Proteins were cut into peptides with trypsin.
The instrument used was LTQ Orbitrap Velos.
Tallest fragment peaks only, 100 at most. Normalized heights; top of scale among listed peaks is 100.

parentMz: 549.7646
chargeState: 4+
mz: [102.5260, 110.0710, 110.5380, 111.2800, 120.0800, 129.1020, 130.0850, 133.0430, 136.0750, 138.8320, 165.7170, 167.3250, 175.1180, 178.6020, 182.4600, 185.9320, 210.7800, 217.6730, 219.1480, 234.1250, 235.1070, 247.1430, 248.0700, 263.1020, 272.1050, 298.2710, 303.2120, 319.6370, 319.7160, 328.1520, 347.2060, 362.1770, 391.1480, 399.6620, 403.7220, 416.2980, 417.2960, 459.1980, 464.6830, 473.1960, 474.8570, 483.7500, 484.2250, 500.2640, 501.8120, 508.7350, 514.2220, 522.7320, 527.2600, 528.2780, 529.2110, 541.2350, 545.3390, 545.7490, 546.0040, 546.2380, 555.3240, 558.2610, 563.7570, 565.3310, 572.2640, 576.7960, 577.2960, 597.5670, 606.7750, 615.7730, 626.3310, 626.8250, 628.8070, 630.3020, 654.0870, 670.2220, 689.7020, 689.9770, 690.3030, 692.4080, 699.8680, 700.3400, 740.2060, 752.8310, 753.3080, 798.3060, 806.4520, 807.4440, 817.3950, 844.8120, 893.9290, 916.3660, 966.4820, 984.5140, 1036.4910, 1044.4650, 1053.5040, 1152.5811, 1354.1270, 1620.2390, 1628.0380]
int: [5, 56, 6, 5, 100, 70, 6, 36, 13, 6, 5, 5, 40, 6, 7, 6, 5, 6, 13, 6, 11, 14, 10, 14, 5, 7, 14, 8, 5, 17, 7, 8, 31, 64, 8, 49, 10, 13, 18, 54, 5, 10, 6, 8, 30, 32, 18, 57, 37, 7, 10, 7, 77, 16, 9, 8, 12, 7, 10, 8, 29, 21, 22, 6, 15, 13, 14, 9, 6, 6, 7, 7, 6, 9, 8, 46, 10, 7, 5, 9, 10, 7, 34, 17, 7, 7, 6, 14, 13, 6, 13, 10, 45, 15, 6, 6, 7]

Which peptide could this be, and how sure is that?
KC[Carbamidomethyl]EQHDFVVSC[Carbamidomethyl]NFELKR
P(correct): 99%

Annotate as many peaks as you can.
{"175.1180": "y1", "303.2120": "y2", "416.2980": "y3", "545.3390": "y4", "692.4080": "y5", "806.4520": "y6", "403.7220": "y6++", "966.4820": "y7", "483.7500": "y7++", "1053.5040": "y8", "527.2600": "y8++", "1152.5811": "y9", "576.7960": "y9++", "626.3310": "y10++", "699.8680": "y11++", "689.9770": "y16+++", "546.2380": "b4", "798.3060": "b6", "399.6620": "b6++", "473.1960": "b7++", "1044.4650": "b8", "522.7320": "b8++", "572.2640": "b9++", "615.7730": "b10++", "752.8310": "b12++", "1036.4910": "y8-NH3", "817.3950": "y13-NH3++", "272.1050": "b2-NH3", "529.2110": "b4-NH3", "391.1480": "b6-NH3++", "464.6830": "b7-NH3++", "514.2220": "b8-NH3++", "563.7570": "b9-NH3++", "606.7750": "b10-H2O++", "219.1480": "FV-CO internal", "235.1070": "DF-CO internal", "247.1430": "FV internal", "248.0700": "SC[Carbamidomethyl] internal", "263.1020": "DF internal", "110.0710": "immonium H", "120.0800": "immonium F", "133.0430": "immonium C(cam)", "577.2960": "y9++ isotope"}

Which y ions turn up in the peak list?
y1, y2, y3, y4, y5, y6, y7, y8, y9, y10, y11 and y16.

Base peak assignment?
The peak at m/z 120.0800 is assigned to immonium F, which represents the immonium ion of phenylalanine.

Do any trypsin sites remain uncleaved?
2 (after K1 and K16).